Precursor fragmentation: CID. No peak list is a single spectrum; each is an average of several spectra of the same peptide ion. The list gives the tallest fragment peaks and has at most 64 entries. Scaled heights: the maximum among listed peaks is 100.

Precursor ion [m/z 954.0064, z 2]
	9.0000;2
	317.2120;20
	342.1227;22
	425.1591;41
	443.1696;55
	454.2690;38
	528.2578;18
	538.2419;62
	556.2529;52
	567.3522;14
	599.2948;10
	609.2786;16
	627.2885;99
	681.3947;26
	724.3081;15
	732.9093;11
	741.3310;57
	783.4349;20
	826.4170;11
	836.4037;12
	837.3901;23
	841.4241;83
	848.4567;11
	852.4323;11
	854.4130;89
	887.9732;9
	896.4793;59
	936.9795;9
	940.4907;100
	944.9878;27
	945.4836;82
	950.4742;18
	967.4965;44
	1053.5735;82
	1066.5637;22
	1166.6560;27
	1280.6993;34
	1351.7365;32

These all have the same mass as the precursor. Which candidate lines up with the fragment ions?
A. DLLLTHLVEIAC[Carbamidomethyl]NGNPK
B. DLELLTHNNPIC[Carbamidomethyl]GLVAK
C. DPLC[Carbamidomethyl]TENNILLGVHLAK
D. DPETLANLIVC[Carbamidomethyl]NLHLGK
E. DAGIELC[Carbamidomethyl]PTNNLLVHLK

D fits best.

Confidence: very high, 99%
Fragment annotation: 940.4907 -> y8 | 627.2885 -> b6 | 854.4130 -> b8 | 841.4241 -> y7 | 945.4836 -> parent-NH3^2 | 1053.5735 -> y9 | 538.2419 -> b5-H2O | 896.4793 -> y16^2 | 741.3310 -> b7 | 443.1696 -> b4 | 556.2529 -> b5 | 967.4965 -> b9 | 425.1591 -> b4-H2O | 454.2690 -> y4 | 1280.6993 -> y11 | 1351.7365 -> y12 | 1166.6560 -> y10 | 944.9878 -> parent-H2O^2 | 681.3947 -> y6 | 837.3901 -> b8-NH3 | 342.1227 -> b3 | 1066.5637 -> b10 | 783.4349 -> y14^2 | 317.2120 -> y3 | 528.2578 -> a5 | 950.4742 -> b9-NH3 | 609.2786 -> b6-H2O | 724.3081 -> b7-NH3 | 567.3522 -> y5 | 836.4037 -> b8-H2O | 732.9093 -> y13^2 | 826.4170 -> a8 | 852.4323 -> b15^2 | 599.2948 -> a6 | 887.9732 -> y16-NH3^2